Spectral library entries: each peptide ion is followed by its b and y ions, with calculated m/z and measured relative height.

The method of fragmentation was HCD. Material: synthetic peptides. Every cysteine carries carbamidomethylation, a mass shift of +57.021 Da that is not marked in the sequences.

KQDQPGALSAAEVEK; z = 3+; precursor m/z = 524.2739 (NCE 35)
147.113 90 y1
257.161 7 b2
276.155 23 y2
327.664 20 b6++
363.182 11 b7++
372.188 9 b3
375.224 23 y3
500.246 47 b4
504.266 26 y4
536.288 10 y11++
575.304 46 y5
600.317 9 y12++
646.341 42 y6
648.333 20 b13++
654.321 45 b6
725.358 80 b7
733.373 100 y7
838.442 17 b8
846.457 29 y8

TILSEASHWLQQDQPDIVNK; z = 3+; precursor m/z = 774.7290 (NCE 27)
147.113 18 y1
215.139 72 b2
261.156 31 y2
343.198 15 y6++
360.224 25 y3
473.308 17 y4
513.256 11 b9++
633.828 8 b11++
685.388 100 y6
755.370 13 b13++
810.910 15 y13++
813.446 14 y7
839.426 14 b8
854.426 15 y14++
889.945 25 y15++
928.473 32 y8
954.466 26 y16++
997.982 82 y17++
1025.505 20 b9
1054.524 86 y18++
1056.532 27 y9
1138.589 30 b10
1184.591 14 y10
1266.648 14 b11

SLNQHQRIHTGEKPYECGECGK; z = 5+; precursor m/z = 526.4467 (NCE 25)
147.113 8 y1
182.586 3 y3++
201.123 100 b2
204.134 10 y2
275.618 5 y5++
315.166 7 b3
355.633 24 y6++
364.165 34 y3
372.200 14 b9+++
405.883 6 b10+++
493.208 12 y4
505.547 26 y13+++
510.603 5 b13+++
550.229 75 y5
551.233 17 y14+++
557.797 59 b9++
580.284 10 b5
640.322 20 b16+++
678.782 6 y11++
683.647 14 y17+++
707.292 20 y12++
710.260 37 y6
729.334 28 y18+++
755.687 9 b19+++
757.816 12 y13++
839.302 7 y7

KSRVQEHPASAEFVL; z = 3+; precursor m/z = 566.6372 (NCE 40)
132.102 61 y1
231.170 13 y2
433.236 49 b7++
481.762 20 b8++
517.281 47 b9++
560.797 38 b10++
596.315 40 b11++
660.836 100 b12++
728.405 19 b6
734.371 18 b13++
865.464 75 b7

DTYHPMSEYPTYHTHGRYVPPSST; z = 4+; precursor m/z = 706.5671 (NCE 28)
120.066 100 y1
207.098 53 y2
217.082 19 b2
391.182 9 y4
481.190 8 b8++
488.235 67 y5
517.204 73 b4
562.721 8 b9++
737.337 10 y19+++
745.297 13 b6
746.322 24 b18+++
779.344 74 b19+++
801.887 8 y14++
811.695 19 b20+++
844.046 9 b21+++
850.413 69 y15++
873.057 65 b22+++
931.945 9 y16++
961.372 73 b8
1124.435 26 b9
1154.029 7 y20++
1168.513 44 b19++

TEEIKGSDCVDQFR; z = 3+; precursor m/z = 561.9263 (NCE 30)
175.119 11 y1
231.098 100 b2
283.140 2 y4++
322.187 5 y2
360.140 6 b3
412.690 2 y6++
430.703 2 b8++
450.246 15 y3
473.224 2 b4
560.253 28 b10++
565.273 37 y4
606.277 19 y10++
658.341 1 b6
662.819 11 y11++
664.341 13 y5
727.341 25 y12++
791.862 7 y13++
824.372 6 y6
860.400 3 b8
939.399 3 y7
1020.430 3 b9
1026.431 3 y8
1083.452 13 y9
1211.547 2 y10